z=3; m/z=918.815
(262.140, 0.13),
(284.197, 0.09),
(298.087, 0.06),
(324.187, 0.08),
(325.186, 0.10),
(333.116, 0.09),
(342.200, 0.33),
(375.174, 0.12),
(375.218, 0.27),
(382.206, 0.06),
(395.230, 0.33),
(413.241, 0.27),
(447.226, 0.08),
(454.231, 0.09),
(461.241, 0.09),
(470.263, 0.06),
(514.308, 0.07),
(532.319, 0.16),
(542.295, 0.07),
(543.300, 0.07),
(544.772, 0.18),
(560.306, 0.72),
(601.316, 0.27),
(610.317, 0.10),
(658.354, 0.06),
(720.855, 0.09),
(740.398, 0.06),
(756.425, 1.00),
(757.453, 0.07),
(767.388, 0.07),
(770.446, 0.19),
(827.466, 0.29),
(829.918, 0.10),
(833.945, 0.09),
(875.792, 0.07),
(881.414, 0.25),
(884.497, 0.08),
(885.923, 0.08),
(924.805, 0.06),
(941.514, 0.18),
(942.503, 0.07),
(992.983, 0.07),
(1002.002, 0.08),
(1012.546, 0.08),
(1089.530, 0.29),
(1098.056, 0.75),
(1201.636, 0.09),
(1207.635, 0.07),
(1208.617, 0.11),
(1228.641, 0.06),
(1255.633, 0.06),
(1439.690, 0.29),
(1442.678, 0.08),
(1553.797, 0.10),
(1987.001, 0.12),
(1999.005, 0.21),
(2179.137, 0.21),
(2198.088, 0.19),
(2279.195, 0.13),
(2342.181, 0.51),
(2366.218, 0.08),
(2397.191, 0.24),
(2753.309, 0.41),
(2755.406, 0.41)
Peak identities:
262.140 y2 +DK
375.218 y3 +L
756.425 y7
827.466 y8 +A
941.514 y9 +N
544.772 y10 2+ +M(ox)
1201.636 y11 +L
601.316 y11 2+
992.983 y18 2+
1098.056 y20 2+ +PL
2342.181 y21 +F
875.792 y24 3+ +VIA
342.200 b3 +EVI
413.241 b4 +A
560.306 b5 +F
770.446 b7 +PL
884.497 b8 +N
1012.546 b9 +Q
1553.797 b14
1999.005 b18
1089.530 y20-NH3 2+
324.187 b3-H2O
395.230 b4-H2O
542.295 b5-H2O
284.197 internal VIA
325.186 internal PLN
382.206 internal PANV
470.263 internal QDLL
610.317 internal PANVLD
Top candidate: EVIAFPLNQQGQDLLM(ox)NAPANVLDK (confidence 99%)
Modified residues: oxidation on M16; Calculated monoisotopic mass: 2753.4058 Da; Matched intensity: 61%; Source protein: Aspartate--tRNA(Asp/Asn) ligase (aspS, Q9A734); Organism: Caulobacter vibrioides

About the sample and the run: Source species: Caulobacter vibrioides NA1000. Conditions of this sample: strain: NA1000; material: whole cells. Digestion enzyme: trypsin. Mass spectrometer used: timsTOF Pro.